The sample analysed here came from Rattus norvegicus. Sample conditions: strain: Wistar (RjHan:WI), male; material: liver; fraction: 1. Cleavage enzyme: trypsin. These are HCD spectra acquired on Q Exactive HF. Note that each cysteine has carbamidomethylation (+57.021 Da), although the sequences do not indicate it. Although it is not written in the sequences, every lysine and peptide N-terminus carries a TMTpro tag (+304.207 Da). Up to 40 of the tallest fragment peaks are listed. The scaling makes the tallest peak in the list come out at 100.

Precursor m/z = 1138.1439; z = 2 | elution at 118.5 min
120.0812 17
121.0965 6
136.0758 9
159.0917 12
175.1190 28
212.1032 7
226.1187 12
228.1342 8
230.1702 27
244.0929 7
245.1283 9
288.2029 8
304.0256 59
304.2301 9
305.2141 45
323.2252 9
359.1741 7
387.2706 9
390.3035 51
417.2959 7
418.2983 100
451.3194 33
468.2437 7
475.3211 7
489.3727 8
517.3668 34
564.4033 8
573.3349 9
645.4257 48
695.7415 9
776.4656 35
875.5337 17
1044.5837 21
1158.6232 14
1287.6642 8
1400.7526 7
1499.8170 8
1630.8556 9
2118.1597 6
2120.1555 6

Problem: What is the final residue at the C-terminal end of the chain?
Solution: Arginine [R].

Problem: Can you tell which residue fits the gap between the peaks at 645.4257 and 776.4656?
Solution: The distance between the peaks is 131.0399, which fits the residue mass of methionine (M), 131.0405.

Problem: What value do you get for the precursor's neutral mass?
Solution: 2274.273 Da; that is (m/z − 1.00728) times 2.

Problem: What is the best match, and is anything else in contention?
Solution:
1) LVQMVIENPFLNGEVIR (high)

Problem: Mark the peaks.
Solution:
* 175.1190 = y1 +R
* 288.2029 = y2 +I
* 387.2706 = y3 +V
* 573.3349 = y5 +GE
* 1044.5837 = y9
* 1158.6232 = y10 +N
* 1287.6642 = y11 +E
* 1400.7526 = y12 +I
* 1499.8170 = y13 +V
* 1630.8556 = y14 +M
* 418.2983 = b1 +L
* 517.3668 = b2 +V
* 645.4257 = b3 +Q
* 776.4656 = b4 +M
* 875.5337 = b5 +V
* 390.3035 = a1
* 489.3727 = a2
* 212.1032 = NP internal
* 228.1342 = VQ internal
* 244.0929 = EN internal
* 245.1283 = PF internal
* 359.1741 = VQM internal
* 120.0812 = immonium F
* 305.2141 = intact tag

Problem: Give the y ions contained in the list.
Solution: y1, y2, y3, y5, y9, y10, y11, y12, y13 and y14.

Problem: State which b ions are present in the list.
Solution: b1, b2, b3, b4 and b5.

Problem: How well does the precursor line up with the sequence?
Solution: Expected m/z 1138.1438; deviation +0.1 ppm.